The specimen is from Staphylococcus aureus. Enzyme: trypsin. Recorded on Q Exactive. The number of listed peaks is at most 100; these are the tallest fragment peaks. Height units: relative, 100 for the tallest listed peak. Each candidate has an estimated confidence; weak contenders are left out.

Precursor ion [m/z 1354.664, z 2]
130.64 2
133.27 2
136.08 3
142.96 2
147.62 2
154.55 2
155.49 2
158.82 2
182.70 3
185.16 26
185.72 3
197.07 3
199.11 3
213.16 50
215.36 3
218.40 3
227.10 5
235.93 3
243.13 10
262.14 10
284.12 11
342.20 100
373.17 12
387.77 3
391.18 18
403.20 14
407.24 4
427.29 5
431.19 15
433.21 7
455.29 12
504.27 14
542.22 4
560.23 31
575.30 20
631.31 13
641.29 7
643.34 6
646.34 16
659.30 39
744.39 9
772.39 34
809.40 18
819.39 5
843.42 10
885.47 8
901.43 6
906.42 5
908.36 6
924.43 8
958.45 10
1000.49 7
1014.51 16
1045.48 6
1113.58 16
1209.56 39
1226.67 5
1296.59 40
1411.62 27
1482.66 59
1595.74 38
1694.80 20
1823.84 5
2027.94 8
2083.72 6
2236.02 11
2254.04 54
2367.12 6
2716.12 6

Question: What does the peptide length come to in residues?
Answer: It contains 25 residues.

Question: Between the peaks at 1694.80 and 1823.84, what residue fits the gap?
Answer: Peak-to-peak difference 129.04; matches glutamate (E), residue mass 129.04.

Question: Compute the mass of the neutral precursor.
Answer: A neutral mass of 2707.313 Da follows from (m/z − 1.00728) × 2.

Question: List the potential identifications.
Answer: VIEIPEGFEVIADSPSTDYAAIEDK - 99%

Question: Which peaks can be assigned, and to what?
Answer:
262.14 → y2
391.18 → y3
504.27 → y4
575.30 → y5
646.34 → y6
809.40 → y7
924.43 → y8
1209.56 → y11
1296.59 → y12
1411.62 → y13
1482.66 → y14
1595.74 → y15
1694.80 → y16
1823.84 → y17
2027.94 → y19
2254.04 → y21
2367.12 → y22
213.16 → b2
342.20 → b3
455.29 → b4
885.47 → b8
1014.51 → b9
1113.58 → b10
1226.67 → b11
373.17 → y3-H2O
906.42 → y8-H2O
2236.02 → y21-H2O
185.16 → a2
427.29 → a4
199.11 → int. PE-CO
227.10 → int. PE
243.13 → int. IE
284.12 → int. PEG
431.19 → int. PEGF
433.21 → int. GFEV
560.23 → int. PEGFE
659.30 → int. PEGFEV
136.08 → imm. Y